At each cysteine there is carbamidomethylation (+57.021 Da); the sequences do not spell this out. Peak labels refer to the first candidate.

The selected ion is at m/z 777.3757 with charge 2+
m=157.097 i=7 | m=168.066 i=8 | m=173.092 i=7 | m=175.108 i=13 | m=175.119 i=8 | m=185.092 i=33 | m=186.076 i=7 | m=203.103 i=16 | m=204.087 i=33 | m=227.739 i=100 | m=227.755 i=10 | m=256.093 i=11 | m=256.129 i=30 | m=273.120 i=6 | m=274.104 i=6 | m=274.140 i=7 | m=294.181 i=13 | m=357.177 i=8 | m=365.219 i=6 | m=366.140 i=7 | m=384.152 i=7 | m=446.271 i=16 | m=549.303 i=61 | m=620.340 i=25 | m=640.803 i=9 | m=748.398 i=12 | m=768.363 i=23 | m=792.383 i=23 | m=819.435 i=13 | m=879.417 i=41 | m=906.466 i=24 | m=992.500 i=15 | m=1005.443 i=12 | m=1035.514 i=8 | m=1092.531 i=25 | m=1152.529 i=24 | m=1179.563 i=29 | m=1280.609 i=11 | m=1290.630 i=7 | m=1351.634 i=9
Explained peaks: 173.092 (int TA) | 175.108 (a2) | 185.092 (b2-H2O) | 203.103 (b2) | 256.093 (int SGE-H2O) | 256.129 (b3-H2O) | 274.104 (int SGE) | 274.140 (b3) | 294.181 (y2) | 357.177 (b4-H2O) | 365.219 (y3) | 549.303 (y5) | 620.340 (y6) | 640.803 (y13++) | 748.398 (y7) | 768.363 (precursor-H2O++) | 819.435 (y8) | 906.466 (y9) | 1005.443 (b11) | 1035.514 (y10) | 1092.531 (y11) | 1179.563 (y12) | 1280.609 (y13)
Plausible peptides:
1. TTATSGESAQAPSAFK	almost certain
Modified residues: none
Calculated mass: 1552.7369 Da
Share of listed intensity explained: 55%
Precursor neutral mass: 1552.737 Da

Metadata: Enzyme: trypsin. These are HCD spectra.